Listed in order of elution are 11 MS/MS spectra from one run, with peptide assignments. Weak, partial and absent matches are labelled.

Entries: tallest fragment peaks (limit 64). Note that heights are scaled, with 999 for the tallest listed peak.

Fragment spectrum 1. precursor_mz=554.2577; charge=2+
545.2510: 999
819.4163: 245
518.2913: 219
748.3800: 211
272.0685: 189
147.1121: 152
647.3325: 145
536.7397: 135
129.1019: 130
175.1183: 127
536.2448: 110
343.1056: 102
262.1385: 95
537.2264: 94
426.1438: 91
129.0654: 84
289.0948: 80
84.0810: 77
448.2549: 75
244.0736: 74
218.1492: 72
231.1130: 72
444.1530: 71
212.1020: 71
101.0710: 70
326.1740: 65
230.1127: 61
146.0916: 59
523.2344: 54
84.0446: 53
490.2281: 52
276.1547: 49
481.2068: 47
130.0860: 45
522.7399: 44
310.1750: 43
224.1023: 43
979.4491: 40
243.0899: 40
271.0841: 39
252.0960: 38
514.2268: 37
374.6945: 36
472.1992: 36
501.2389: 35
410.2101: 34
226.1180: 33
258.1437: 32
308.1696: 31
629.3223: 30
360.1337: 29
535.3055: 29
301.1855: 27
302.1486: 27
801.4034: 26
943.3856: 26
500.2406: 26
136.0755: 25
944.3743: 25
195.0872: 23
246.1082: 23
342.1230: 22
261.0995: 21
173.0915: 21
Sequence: QC(+57.02)ATEGK(+57.02)EK
Certainty: 75%
Runners-up: other (25%)
Fragment assignments:
545.2510: 999 p-H2O++
819.4163: 245 y7
518.2913: 219 y4
748.3800: 211 y6
272.0685: 189 b2-NH3
147.1121: 152 y1
647.3325: 145 y5
536.7397: 135 unassigned
129.1019: 130 y1-H2O
175.1183: 127 unassigned
536.2448: 110 unassigned
343.1056: 102 b3-NH3
262.1385: 95 unassigned
537.2264: 94 unassigned
426.1438: 91 unassigned
129.0654: 84 unassigned
289.0948: 80 b2
84.0810: 77 imm K-NH3
448.2549: 75 unassigned
244.0736: 74 unassigned
218.1492: 72 unassigned
231.1130: 72 unassigned
444.1530: 71 b4-NH3
212.1020: 71 unassigned
101.0710: 70 a1
326.1740: 65 unassigned
230.1127: 61 unassigned
146.0916: 59 unassigned
523.2344: 54 unassigned
84.0446: 53 imm E-H2O
490.2281: 52 y8++
276.1547: 49 y2
481.2068: 47 b8++
130.0860: 45 y1-NH3
522.7399: 44 unassigned
310.1750: 43 unassigned
224.1023: 43 unassigned
979.4491: 40 y8
243.0899: 40 unassigned
271.0841: 39 b2-H2O
252.0960: 38 unassigned
514.2268: 37 unassigned
374.6945: 36 y6++
472.1992: 36 b8-H2O++
501.2389: 35 unassigned
410.2101: 34 y7++
226.1180: 33 unassigned
258.1437: 32 y2-H2O
308.1696: 31 unassigned
629.3223: 30 y5-H2O
360.1337: 29 b3
535.3055: 29 unassigned
301.1855: 27 unassigned
302.1486: 27 unassigned
801.4034: 26 y7-H2O
943.3856: 26 b8-H2O
500.2406: 26 unassigned
136.0755: 25 unassigned
944.3743: 25 b8-NH3
195.0872: 23 unassigned
246.1082: 23 unassigned
342.1230: 22 b3-H2O
261.0995: 21 a2
173.0915: 21 int(AT)

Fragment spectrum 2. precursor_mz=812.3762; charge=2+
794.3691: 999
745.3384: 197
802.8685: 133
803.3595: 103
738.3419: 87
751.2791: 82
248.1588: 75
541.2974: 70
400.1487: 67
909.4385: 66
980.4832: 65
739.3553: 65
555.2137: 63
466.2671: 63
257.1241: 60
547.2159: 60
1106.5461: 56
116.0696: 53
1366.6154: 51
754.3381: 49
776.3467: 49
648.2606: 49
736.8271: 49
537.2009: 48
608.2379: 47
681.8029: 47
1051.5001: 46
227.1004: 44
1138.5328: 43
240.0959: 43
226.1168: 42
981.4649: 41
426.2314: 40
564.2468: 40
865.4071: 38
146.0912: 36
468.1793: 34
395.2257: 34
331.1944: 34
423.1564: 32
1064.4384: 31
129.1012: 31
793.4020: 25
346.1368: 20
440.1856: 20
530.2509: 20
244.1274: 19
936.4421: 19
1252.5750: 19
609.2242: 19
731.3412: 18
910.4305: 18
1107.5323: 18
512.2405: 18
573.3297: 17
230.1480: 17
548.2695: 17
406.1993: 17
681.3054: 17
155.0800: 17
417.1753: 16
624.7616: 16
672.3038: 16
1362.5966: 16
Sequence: QQNNSAAGSSHPSLQP as its M+1 isotope
Certainty: 99%
PTMs: none | Residues whose order the peaks leave open: G8-H11, P12-L14
Fragment assignments:
794.3691: 999 unassigned
745.3384: 197 b15-H2O++
802.8685: 133 p-H2O++
803.3595: 103 p-NH3++
738.3419: 87 unassigned
751.2791: 82 unassigned
248.1588: 75 unassigned
541.2974: 70 y5
400.1487: 67 unassigned
909.4385: 66 y9
980.4832: 65 y10
739.3553: 65 unassigned
555.2137: 63 b5-NH3
466.2671: 63 unassigned
257.1241: 60 b2
547.2159: 60 unassigned
1106.5461: 56 unassigned
116.0696: 53 y1
1366.6154: 51 y14
754.3381: 49 b15++
776.3467: 49 unassigned
648.2606: 49 unassigned
736.8271: 49 unassigned
537.2009: 48 unassigned
608.2379: 47 unassigned
681.8029: 47 b14-NH3++
1051.5001: 46 y11
227.1004: 44 y2-NH3
1138.5328: 43 y12
240.0959: 43 b2-NH3
226.1168: 42 y2-H2O
981.4649: 41 unassigned
426.2314: 40 y4-H2O
564.2468: 40 unassigned
865.4071: 38 unassigned
146.0912: 36 unassigned
468.1793: 34 b4-NH3
395.2257: 34 unassigned
331.1944: 34 unassigned
423.1564: 32 unassigned
1064.4384: 31 b11-H2O
129.1012: 31 unassigned
793.4020: 25 unassigned
346.1368: 20 unassigned
440.1856: 20 unassigned
530.2509: 20 unassigned
244.1274: 19 y2
936.4421: 19 unassigned
1252.5750: 19 y13
609.2242: 19 unassigned
731.3412: 18 unassigned
910.4305: 18 unassigned
1107.5323: 18 unassigned
512.2405: 18 unassigned
573.3297: 17 unassigned
230.1480: 17 unassigned
548.2695: 17 unassigned
406.1993: 17 unassigned
681.3054: 17 b14-H2O++
155.0800: 17 unassigned
417.1753: 16 unassigned
624.7616: 16 b13-H2O++
672.3038: 16 unassigned
1362.5966: 16 b14-NH3

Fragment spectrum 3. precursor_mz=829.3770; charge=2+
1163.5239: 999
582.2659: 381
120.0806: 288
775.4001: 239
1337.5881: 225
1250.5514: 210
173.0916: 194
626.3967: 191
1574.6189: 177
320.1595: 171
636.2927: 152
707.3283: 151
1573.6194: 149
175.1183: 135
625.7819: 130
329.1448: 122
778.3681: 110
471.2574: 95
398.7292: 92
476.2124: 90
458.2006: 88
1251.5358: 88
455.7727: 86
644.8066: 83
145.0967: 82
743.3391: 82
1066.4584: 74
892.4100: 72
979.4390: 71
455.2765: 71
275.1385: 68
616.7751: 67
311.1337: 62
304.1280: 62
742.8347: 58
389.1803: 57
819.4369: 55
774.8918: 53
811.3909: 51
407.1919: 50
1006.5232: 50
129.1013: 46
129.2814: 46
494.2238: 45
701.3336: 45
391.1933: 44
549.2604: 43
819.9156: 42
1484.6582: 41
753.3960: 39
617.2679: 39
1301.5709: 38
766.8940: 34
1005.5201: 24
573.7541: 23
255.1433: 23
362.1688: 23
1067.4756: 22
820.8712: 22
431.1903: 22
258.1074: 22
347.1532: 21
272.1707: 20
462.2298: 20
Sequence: TAFSSPSSNAASSATDR as its M+1 isotope
Certainty: 99%
PTMs: none | Residues whose order the peaks leave open: T1-A2, P6-S7, T15-D16
Fragment assignments:
1163.5239: 999 y12
582.2659: 381 y12++
120.0806: 288 imm F
775.4001: 239 unassigned
1337.5881: 225 y14
1250.5514: 210 y13
173.0916: 194 b2
626.3967: 191 unassigned
1574.6189: 177 unassigned
320.1595: 171 b3
636.2927: 152 y6
707.3283: 151 y7
1573.6194: 149 unassigned
175.1183: 135 y1
625.7819: 130 y13++
329.1448: 122 unassigned
778.3681: 110 y8
471.2574: 95 unassigned
398.7292: 92 unassigned
476.2124: 90 b5-H2O
458.2006: 88 unassigned
1251.5358: 88 unassigned
455.7727: 86 unassigned
644.8066: 83 unassigned
145.0967: 82 a2
743.3391: 82 y15++ isotope
1066.4584: 74 unassigned
892.4100: 72 y9
979.4390: 71 y10
455.2765: 71 unassigned
275.1385: 68 unassigned
616.7751: 67 y13-H2O++
311.1337: 62 unassigned
304.1280: 62 unassigned
742.8347: 58 y15++
389.1803: 57 b4-H2O
819.4369: 55 unassigned
774.8918: 53 unassigned
811.3909: 51 unassigned
407.1919: 50 b4
1006.5232: 50 unassigned
129.1013: 46 unassigned
129.2814: 46 unassigned
494.2238: 45 b5
701.3336: 45 unassigned
391.1933: 44 y3
549.2604: 43 y5
819.9156: 42 unassigned
1484.6582: 41 y15
753.3960: 39 unassigned
617.2679: 39 y13-NH3++
1301.5709: 38 unassigned
766.8940: 34 unassigned
1005.5201: 24 unassigned
573.7541: 23 y12-NH3++
255.1433: 23 unassigned
362.1688: 23 unassigned
1067.4756: 22 unassigned
820.8712: 22 unassigned
431.1903: 22 unassigned
258.1074: 22 unassigned
347.1532: 21 int(SSAT)
272.1707: 20 unassigned
462.2298: 20 y4

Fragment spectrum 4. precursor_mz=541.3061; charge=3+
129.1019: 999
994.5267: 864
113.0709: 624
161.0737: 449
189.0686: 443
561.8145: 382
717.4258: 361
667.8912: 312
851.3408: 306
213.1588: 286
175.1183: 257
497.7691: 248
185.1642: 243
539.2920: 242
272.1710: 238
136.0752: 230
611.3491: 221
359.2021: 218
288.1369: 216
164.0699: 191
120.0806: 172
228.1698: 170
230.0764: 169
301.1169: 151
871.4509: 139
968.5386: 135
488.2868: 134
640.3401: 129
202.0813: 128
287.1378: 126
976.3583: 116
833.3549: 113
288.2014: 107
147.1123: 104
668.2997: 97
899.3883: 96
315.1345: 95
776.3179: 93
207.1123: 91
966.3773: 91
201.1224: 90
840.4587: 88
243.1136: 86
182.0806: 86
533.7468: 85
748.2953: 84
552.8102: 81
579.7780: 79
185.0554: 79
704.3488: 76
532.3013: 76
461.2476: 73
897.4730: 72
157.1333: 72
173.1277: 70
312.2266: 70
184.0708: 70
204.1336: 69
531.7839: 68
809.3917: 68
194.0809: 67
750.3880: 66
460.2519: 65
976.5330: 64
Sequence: GMVLVKPGSITPH(+57.02)TK
Certainty: 70%
Runners-up: other (30%)
Fragment assignments:
129.1019: 999 y1-H2O
994.5267: 864 y9
113.0709: 624 unassigned
161.0737: 449 a2
189.0686: 443 b2
561.8145: 382 y10++
717.4258: 361 y13++
667.8912: 312 y12++
851.3408: 306 unassigned
213.1588: 286 unassigned
175.1183: 257 unassigned
497.7691: 248 y9++
185.1642: 243 unassigned
539.2920: 242 y4
272.1710: 238 unassigned
136.0752: 230 unassigned
611.3491: 221 y11++
359.2021: 218 unassigned
288.1369: 216 b3
164.0699: 191 unassigned
120.0806: 172 unassigned
228.1698: 170 unassigned
230.0764: 169 unassigned
301.1169: 151 unassigned
871.4509: 139 unassigned
968.5386: 135 unassigned
488.2868: 134 unassigned
640.3401: 129 y5
202.0813: 128 unassigned
287.1378: 126 unassigned
976.3583: 116 unassigned
833.3549: 113 unassigned
288.2014: 107 unassigned
147.1123: 104 y1
668.2997: 97 unassigned
899.3883: 96 unassigned
315.1345: 95 unassigned
776.3179: 93 unassigned
207.1123: 91 unassigned
966.3773: 91 unassigned
201.1224: 90 unassigned
840.4587: 88 y7
243.1136: 86 unassigned
182.0806: 86 unassigned
533.7468: 85 unassigned
748.2953: 84 unassigned
552.8102: 81 y10-H2O++
579.7780: 79 unassigned
185.0554: 79 unassigned
704.3488: 76 unassigned
532.3013: 76 unassigned
461.2476: 73 unassigned
897.4730: 72 y8
157.1333: 72 unassigned
173.1277: 70 unassigned
312.2266: 70 int(VLV)
184.0708: 70 unassigned
204.1336: 69 unassigned
531.7839: 68 unassigned
809.3917: 68 unassigned
194.0809: 67 unassigned
750.3880: 66 unassigned
460.2519: 65 unassigned
976.5330: 64 unassigned

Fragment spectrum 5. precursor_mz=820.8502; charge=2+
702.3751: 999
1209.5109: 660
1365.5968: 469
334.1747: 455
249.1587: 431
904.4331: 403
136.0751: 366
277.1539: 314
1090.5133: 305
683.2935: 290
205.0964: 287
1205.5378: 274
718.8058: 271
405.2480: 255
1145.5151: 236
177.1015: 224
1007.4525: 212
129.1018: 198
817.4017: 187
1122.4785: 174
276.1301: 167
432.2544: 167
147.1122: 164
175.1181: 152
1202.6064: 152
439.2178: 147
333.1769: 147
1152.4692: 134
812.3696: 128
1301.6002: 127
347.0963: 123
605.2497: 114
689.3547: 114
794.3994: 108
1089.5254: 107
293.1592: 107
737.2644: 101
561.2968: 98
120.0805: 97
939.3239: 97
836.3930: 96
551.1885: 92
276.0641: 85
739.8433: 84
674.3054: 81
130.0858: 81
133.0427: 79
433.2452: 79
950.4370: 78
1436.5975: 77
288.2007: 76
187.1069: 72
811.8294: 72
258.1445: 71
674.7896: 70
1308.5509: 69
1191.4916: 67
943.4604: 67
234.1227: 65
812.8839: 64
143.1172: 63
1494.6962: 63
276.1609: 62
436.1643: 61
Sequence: no reliable match

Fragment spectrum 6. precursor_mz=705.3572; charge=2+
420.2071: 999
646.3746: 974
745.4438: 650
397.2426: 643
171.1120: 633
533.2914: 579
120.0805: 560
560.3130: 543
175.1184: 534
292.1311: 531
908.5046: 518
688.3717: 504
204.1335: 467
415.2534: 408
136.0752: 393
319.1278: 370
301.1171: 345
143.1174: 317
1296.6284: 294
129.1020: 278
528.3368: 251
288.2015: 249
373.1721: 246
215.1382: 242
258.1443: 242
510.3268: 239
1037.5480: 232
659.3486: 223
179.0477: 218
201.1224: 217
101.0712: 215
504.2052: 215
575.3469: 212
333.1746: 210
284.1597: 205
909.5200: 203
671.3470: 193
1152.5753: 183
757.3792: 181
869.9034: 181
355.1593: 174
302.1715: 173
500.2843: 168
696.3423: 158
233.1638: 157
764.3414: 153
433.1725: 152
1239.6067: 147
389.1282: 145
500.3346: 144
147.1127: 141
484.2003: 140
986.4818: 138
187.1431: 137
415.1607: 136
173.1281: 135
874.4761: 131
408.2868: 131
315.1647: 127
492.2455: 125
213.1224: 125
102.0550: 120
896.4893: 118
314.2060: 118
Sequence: LGSDEYVLLSE(+57.02)K
Certainty: 65%
Runners-up: LGSDEYVLLSEK(+57.02) (5%); other (30%)
Fragment assignments (best match):
420.2071: 999 y3
646.3746: 974 y5
745.4438: 650 y6
397.2426: 643 unassigned
171.1120: 633 b2
533.2914: 579 y4
120.0805: 560 unassigned
560.3130: 543 unassigned
175.1184: 534 unassigned
292.1311: 531 unassigned
908.5046: 518 y7
688.3717: 504 unassigned
204.1335: 467 unassigned
415.2534: 408 unassigned
136.0752: 393 imm Y
319.1278: 370 unassigned
301.1171: 345 unassigned
143.1174: 317 a2
1296.6284: 294 y11
129.1020: 278 y1-H2O
528.3368: 251 unassigned
288.2015: 249 unassigned
373.1721: 246 b4
215.1382: 242 unassigned
258.1443: 242 b3
510.3268: 239 unassigned
1037.5480: 232 y8
659.3486: 223 unassigned
179.0477: 218 unassigned
201.1224: 217 int(LS)
101.0712: 215 unassigned
504.2052: 215 unassigned
575.3469: 212 unassigned
333.1746: 210 y2
284.1597: 205 unassigned
909.5200: 203 unassigned
671.3470: 193 unassigned
1152.5753: 183 y9
757.3792: 181 unassigned
869.9034: 181 unassigned
355.1593: 174 b4-H2O
302.1715: 173 unassigned
500.2843: 168 unassigned
696.3423: 158 unassigned
233.1638: 157 unassigned
764.3414: 153 b7
433.1725: 152 unassigned
1239.6067: 147 y10
389.1282: 145 int(GSDE)
500.3346: 144 unassigned
147.1127: 141 y1
484.2003: 140 b5-H2O
986.4818: 138 unassigned
187.1431: 137 unassigned
415.1607: 136 unassigned
173.1281: 135 int(LS-CO)
874.4761: 131 unassigned
408.2868: 131 unassigned
315.1647: 127 y2-H2O
492.2455: 125 unassigned
213.1224: 125 unassigned
102.0550: 120 imm E
896.4893: 118 unassigned
314.2060: 118 int(LLS)

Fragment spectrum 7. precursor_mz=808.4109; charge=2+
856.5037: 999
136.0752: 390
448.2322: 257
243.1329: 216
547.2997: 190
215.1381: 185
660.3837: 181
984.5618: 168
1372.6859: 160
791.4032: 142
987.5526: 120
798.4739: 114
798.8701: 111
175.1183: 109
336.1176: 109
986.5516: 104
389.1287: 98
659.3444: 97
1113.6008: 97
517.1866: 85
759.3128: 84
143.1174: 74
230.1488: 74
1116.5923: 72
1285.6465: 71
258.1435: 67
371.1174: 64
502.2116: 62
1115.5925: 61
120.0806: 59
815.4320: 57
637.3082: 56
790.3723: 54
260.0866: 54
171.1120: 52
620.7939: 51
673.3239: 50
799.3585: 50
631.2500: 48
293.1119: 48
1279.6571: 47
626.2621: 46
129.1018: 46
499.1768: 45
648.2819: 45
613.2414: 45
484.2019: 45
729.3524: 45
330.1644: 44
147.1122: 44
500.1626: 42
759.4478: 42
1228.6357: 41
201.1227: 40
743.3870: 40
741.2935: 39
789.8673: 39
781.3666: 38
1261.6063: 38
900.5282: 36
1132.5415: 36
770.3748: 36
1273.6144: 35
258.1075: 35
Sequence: LESGDEQPVLVC(+57.02)LR as its M+1 isotope
Certainty: 99%
PTMs: carbamidomethylation on C12 | Residues whose order the peaks leave open: L1-E2, C12-L13
Fragment assignments:
856.5037: 999 y7
136.0752: 390 unassigned
448.2322: 257 y3
243.1329: 216 b2
547.2997: 190 y4
215.1381: 185 a2
660.3837: 181 y5
984.5618: 168 y8
1372.6859: 160 y12
791.4032: 142 unassigned
987.5526: 120 unassigned
798.4739: 114 unassigned
798.8701: 111 unassigned
175.1183: 109 y1
336.1176: 109 unassigned
986.5516: 104 unassigned
389.1287: 98 int(ESGD)
659.3444: 97 unassigned
1113.6008: 97 y9
517.1866: 85 unassigned
759.3128: 84 b7
143.1174: 74 unassigned
230.1488: 74 unassigned
1116.5923: 72 unassigned
1285.6465: 71 y11
258.1435: 67 unassigned
371.1174: 64 unassigned
502.2116: 62 b5
1115.5925: 61 unassigned
120.0806: 59 unassigned
815.4320: 57 unassigned
637.3082: 56 unassigned
790.3723: 54 unassigned
260.0866: 54 int(SGD)
171.1120: 52 unassigned
620.7939: 51 unassigned
673.3239: 50 unassigned
799.3585: 50 unassigned
631.2500: 48 b6
293.1119: 48 unassigned
1279.6571: 47 unassigned
626.2621: 46 unassigned
129.1018: 46 unassigned
499.1768: 45 unassigned
648.2819: 45 unassigned
613.2414: 45 b6-H2O
484.2019: 45 b5-H2O
729.3524: 45 unassigned
330.1644: 44 b3
147.1122: 44 unassigned
500.1626: 42 unassigned
759.4478: 42 y6
1228.6357: 41 y10
201.1227: 40 unassigned
743.3870: 40 unassigned
741.2935: 39 unassigned
789.8673: 39 unassigned
781.3666: 38 unassigned
1261.6063: 38 unassigned
900.5282: 36 unassigned
1132.5415: 36 unassigned
770.3748: 36 unassigned
1273.6144: 35 unassigned
258.1075: 35 int(EQ)

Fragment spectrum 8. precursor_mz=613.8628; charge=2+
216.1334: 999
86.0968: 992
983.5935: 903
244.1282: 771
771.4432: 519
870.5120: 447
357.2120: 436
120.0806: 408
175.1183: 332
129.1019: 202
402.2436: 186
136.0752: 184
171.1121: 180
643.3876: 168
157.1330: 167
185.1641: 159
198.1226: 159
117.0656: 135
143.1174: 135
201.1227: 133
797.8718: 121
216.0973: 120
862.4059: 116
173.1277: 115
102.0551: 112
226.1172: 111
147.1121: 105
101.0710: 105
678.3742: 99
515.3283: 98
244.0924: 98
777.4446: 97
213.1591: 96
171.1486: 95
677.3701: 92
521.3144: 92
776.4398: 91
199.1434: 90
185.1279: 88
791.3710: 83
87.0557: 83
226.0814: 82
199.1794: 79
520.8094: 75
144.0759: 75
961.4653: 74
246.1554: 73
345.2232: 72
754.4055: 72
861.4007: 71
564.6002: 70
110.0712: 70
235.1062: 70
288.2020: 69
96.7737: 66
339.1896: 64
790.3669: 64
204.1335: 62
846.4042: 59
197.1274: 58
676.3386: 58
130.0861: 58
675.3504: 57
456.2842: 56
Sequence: (+57.02)-SVLVQQLGGLR
Certainty: 70%
Runners-up: other (30%)
Fragment assignments:
216.1334: 999 a2
86.0968: 992 imm L/I
983.5935: 903 y9
244.1282: 771 b2
771.4432: 519 y7
870.5120: 447 y8
357.2120: 436 b3
120.0806: 408 unassigned
175.1183: 332 y1
129.1019: 202 unassigned
402.2436: 186 y4
136.0752: 184 unassigned
171.1121: 180 int(LG)
643.3876: 168 y6
157.1330: 167 unassigned
185.1641: 159 int(VL-CO)
198.1226: 159 unassigned
117.0656: 135 a1
143.1174: 135 int(LG-CO)
201.1227: 133 unassigned
797.8718: 121 unassigned
216.0973: 120 unassigned
862.4059: 116 unassigned
173.1277: 115 unassigned
102.0551: 112 unassigned
226.1172: 111 b2-H2O
147.1121: 105 unassigned
101.0710: 105 imm Q
678.3742: 99 unassigned
515.3283: 98 y5
244.0924: 98 unassigned
777.4446: 97 unassigned
213.1591: 96 int(VL)
171.1486: 95 unassigned
677.3701: 92 unassigned
521.3144: 92 unassigned
776.4398: 91 unassigned
199.1434: 90 unassigned
185.1279: 88 unassigned
791.3710: 83 unassigned
87.0557: 83 unassigned
226.0814: 82 unassigned
199.1794: 79 unassigned
520.8094: 75 unassigned
144.0759: 75 unassigned
961.4653: 74 unassigned
246.1554: 73 unassigned
345.2232: 72 y3
754.4055: 72 unassigned
861.4007: 71 unassigned
564.6002: 70 unassigned
110.0712: 70 unassigned
235.1062: 70 unassigned
288.2020: 69 y2
96.7737: 66 unassigned
339.1896: 64 unassigned
790.3669: 64 unassigned
204.1335: 62 unassigned
846.4042: 59 unassigned
197.1274: 58 unassigned
676.3386: 58 unassigned
130.0861: 58 unassigned
675.3504: 57 unassigned
456.2842: 56 b4

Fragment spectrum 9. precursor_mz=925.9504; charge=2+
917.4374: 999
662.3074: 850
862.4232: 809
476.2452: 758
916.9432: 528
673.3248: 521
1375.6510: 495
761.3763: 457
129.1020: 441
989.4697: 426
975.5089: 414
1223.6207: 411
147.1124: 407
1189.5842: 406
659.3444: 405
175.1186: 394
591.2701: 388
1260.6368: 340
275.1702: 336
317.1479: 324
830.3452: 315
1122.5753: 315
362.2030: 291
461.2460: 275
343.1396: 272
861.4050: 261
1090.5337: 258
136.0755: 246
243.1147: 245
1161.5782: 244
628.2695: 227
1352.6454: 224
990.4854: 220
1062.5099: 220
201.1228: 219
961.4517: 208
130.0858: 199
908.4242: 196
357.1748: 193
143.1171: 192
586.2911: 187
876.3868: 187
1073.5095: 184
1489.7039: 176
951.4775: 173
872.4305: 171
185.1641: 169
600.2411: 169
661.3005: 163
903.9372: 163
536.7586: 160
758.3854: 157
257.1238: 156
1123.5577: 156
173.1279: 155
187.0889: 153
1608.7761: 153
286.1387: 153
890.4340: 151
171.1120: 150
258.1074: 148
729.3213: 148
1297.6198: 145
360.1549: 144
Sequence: no reliable match

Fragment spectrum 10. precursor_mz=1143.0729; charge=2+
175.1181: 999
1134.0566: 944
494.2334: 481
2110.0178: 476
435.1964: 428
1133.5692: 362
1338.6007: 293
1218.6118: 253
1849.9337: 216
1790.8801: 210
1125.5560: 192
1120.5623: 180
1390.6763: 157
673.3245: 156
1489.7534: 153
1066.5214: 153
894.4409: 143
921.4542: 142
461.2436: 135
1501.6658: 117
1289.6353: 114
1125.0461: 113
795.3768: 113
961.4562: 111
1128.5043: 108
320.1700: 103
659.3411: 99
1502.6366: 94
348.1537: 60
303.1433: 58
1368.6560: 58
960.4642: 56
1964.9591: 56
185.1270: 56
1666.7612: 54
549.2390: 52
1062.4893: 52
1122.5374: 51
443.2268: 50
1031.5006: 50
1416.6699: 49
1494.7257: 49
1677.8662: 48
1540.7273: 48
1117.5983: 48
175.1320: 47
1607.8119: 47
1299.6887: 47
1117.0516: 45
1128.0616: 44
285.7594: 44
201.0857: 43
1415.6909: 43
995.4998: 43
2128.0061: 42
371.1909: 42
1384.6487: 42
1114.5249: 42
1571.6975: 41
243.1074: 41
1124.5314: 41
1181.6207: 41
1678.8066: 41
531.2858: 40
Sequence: YRDNFVVTAPSIALNEGFDR as its M+1 isotope
Certainty: 99%
PTMs: none | Residues whose order the peaks leave open: Y1-R2, F5-V6, P10-E16, G17-D19
Fragment assignments:
175.1181: 999 y1
1134.0566: 944 p-NH3++
494.2334: 481 y4
2110.0178: 476 b19
435.1964: 428 b3
1133.5692: 362 p-H2O++
1338.6007: 293 unassigned
1218.6118: 253 y11
1849.9337: 216 y17
1790.8801: 210 b16
1125.5560: 192 unassigned
1120.5623: 180 unassigned
1390.6763: 157 y13
673.3245: 156 unassigned
1489.7534: 153 y14
1066.5214: 153 b9
894.4409: 143 b7
921.4542: 142 unassigned
461.2436: 135 unassigned
1501.6658: 117 unassigned
1289.6353: 114 y12
1125.0461: 113 unassigned
795.3768: 113 b6
961.4562: 111 unassigned
1128.5043: 108 unassigned
320.1700: 103 b2
659.3411: 99 unassigned
1502.6366: 94 unassigned
348.1537: 60 unassigned
303.1433: 58 b2-NH3
1368.6560: 58 unassigned
960.4642: 56 unassigned
1964.9591: 56 y18
185.1270: 56 int(IA)
1666.7612: 54 unassigned
549.2390: 52 b4
1062.4893: 52 unassigned
1122.5374: 51 unassigned
443.2268: 50 unassigned
1031.5006: 50 unassigned
1416.6699: 49 unassigned
1494.7257: 49 unassigned
1677.8662: 48 unassigned
1540.7273: 48 unassigned
1117.5983: 48 unassigned
175.1320: 47 unassigned
1607.8119: 47 unassigned
1299.6887: 47 unassigned
1117.0516: 45 unassigned
1128.0616: 44 unassigned
285.7594: 44 unassigned
201.0857: 43 unassigned
1415.6909: 43 unassigned
995.4998: 43 b8
2128.0061: 42 unassigned
371.1909: 42 unassigned
1384.6487: 42 unassigned
1114.5249: 42 unassigned
1571.6975: 41 unassigned
243.1074: 41 unassigned
1124.5314: 41 unassigned
1181.6207: 41 unassigned
1678.8066: 41 unassigned
531.2858: 40 unassigned

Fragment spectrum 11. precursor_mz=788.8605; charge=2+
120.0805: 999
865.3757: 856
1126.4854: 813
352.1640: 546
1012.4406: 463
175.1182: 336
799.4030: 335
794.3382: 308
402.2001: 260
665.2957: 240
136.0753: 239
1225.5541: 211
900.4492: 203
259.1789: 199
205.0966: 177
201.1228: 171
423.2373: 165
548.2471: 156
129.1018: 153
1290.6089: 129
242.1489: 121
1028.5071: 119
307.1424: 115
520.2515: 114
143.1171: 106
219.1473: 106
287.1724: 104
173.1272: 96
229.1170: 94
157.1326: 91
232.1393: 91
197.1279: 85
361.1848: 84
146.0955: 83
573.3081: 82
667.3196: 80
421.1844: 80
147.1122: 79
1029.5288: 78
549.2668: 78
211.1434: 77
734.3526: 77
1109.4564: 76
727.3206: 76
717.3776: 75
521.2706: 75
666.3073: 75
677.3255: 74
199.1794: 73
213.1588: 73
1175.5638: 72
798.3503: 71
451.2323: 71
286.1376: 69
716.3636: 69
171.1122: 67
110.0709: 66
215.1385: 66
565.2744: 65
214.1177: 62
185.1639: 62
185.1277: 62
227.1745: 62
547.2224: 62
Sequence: FGFVNFAETW(+31.99)NGR
Certainty: 85%
Runners-up: other (15%)
PTMs: dioxidation on W10 | Residues whose order the peaks leave open: F1-G2, T9-N11
Fragment assignments:
120.0805: 999 imm F
865.3757: 856 y7
1126.4854: 813 y9
352.1640: 546 b3
1012.4406: 463 y8
175.1182: 336 y1
799.4030: 335 unassigned
794.3382: 308 y6
402.2001: 260 unassigned
665.2957: 240 y5
136.0753: 239 unassigned
1225.5541: 211 y10
900.4492: 203 unassigned
259.1789: 199 unassigned
205.0966: 177 b2
201.1228: 171 unassigned
423.2373: 165 a4
548.2471: 156 b5-NH3
129.1018: 153 unassigned
1290.6089: 129 unassigned
242.1489: 121 unassigned
1028.5071: 119 unassigned
307.1424: 115 unassigned
520.2515: 114 unassigned
143.1171: 106 unassigned
219.1473: 106 unassigned
287.1724: 104 unassigned
173.1272: 96 unassigned
229.1170: 94 unassigned
157.1326: 91 unassigned
232.1393: 91 y2
197.1279: 85 unassigned
361.1848: 84 int(FVN)
146.0955: 83 unassigned
573.3081: 82 unassigned
667.3196: 80 unassigned
421.1844: 80 unassigned
147.1122: 79 unassigned
1029.5288: 78 unassigned
549.2668: 78 unassigned
211.1434: 77 unassigned
734.3526: 77 unassigned
1109.4564: 76 y9-NH3
727.3206: 76 unassigned
717.3776: 75 unassigned
521.2706: 75 unassigned
666.3073: 75 unassigned
677.3255: 74 unassigned
199.1794: 73 unassigned
213.1588: 73 unassigned
1175.5638: 72 unassigned
798.3503: 71 unassigned
451.2323: 71 b4
286.1376: 69 unassigned
716.3636: 69 unassigned
171.1122: 67 unassigned
110.0709: 66 unassigned
215.1385: 66 unassigned
565.2744: 65 b5
214.1177: 62 int(VN)
185.1639: 62 unassigned
185.1277: 62 unassigned
227.1745: 62 unassigned
547.2224: 62 y4-NH3

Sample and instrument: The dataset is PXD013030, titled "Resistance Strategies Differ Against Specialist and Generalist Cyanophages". Experimental condition: organism: Synechococcus; treatment: cyanophage infection. Protease for the digest: trypsin. Tandem mass spectra were obtained on Q Exactive by means of HCD fragmentation.